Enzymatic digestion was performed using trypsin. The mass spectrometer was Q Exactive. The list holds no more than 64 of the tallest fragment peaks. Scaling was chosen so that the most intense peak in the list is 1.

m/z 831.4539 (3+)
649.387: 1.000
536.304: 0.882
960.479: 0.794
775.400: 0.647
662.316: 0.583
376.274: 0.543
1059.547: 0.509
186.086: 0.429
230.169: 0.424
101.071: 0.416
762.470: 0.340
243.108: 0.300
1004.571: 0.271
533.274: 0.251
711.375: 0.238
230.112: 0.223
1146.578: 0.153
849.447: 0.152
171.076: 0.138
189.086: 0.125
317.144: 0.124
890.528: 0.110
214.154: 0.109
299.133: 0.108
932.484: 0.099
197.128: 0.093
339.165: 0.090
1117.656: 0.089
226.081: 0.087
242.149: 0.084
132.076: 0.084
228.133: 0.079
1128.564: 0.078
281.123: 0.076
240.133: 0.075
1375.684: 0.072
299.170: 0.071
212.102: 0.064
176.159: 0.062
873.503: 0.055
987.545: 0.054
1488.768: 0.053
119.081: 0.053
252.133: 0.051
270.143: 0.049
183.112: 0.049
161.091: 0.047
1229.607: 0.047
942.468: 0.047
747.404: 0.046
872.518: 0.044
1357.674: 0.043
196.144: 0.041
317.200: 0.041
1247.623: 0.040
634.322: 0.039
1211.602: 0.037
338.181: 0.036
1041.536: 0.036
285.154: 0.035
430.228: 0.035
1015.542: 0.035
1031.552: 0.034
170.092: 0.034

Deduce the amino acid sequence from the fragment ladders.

The precursor appears at m/z 831.4539 with charge 3+; its neutral mass is 2491.340 Da.

From a start of water plus a proton (19.018), the y ions read from the C-terminal end:
y1 376.274: +357.256 = K(+229.16)
y2 536.304: +160.030 = C(+57.02)
y3 649.387: +113.083 = L/I
y4 762.470: +113.083 = L/I
y5 890.528: +128.058 = Q
y6 1004.571: +114.043 = N
y7 1117.656: +113.085 = L/I
MH+ minus the last y ion: 1374.69 = an unresolved gap

In the b series, reading runs from the N-terminus and begins at a proton (1.007):
b1 317.200: +316.193 = S with the terminal +229.16
b3 533.274: +216.074 = a gap (could be D + T, or E + S, in either order)
b4 662.316: +129.042 = E
b5 775.400: +113.084 = L/I
b7 960.479: +185.079 = a gap (could be A + N, or G + Q, in either order)
b8 1059.547: +99.068 = V
b9 1146.578: +87.031 = S
b10 1247.623: +101.045 = T
b11 1375.684: +128.061 = Q
b12 1488.768: +113.084 = L/I

What the steps support is [+229.1629]-S[gap 216.074]EL[gap 185.079]VSTQLNQLLC[+57.0215]K[+229.1629]; they leave the rest open. L = Leu or Ile.

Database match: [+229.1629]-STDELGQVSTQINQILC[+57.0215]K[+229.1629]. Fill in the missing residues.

TD weighs 216.075, for the gap of 216.074.
GQ weighs 185.080, for the gap of 185.079.
Whole peptide: calculated 2491.336 Da, measured 2491.340.

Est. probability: 0.99
Interpreted peaks:
- 101.071: Q immonium
- 161.091: internal-ST-CO
- 171.076: internal-ST-H2O
- 186.086: internal-GQ
- 189.086: internal-ST
- 212.102: internal-TQ-H2O
- 214.154: internal-QI-CO
- 228.133: internal-QV
- 230.112: internal-TQ
- 230.169: cleaved tag
- 242.149: internal-QI
- 243.108: internal-NQ
- 285.154: internal-GQV
- 299.133: internal-STQ-H2O
- 299.170: internal-LGQ
- 317.144: internal-STQ
- 317.200: b1
- 376.274: y1
- 430.228: internal-STQI
- 533.274: b3
- 536.304: y2
- 634.322: a4
- 649.387: y3
- 662.316: b4
- 747.404: a5
- 762.470: y4
- 775.400: b5
- 873.503: y5-NH3
- 890.528: y5
- 932.484: a7
- 942.468: b7-H2O
- 960.479: b7
- 987.545: y6-NH3
- 1004.571: y6
- 1031.552: a8
- 1041.536: b8-H2O
- 1059.547: b8
- 1117.656: y7
- 1128.564: b9-H2O
- 1146.578: b9
- 1229.607: b10-H2O
- 1247.623: b10
- 1357.674: b11-H2O
- 1375.684: b11
- 1488.768: b12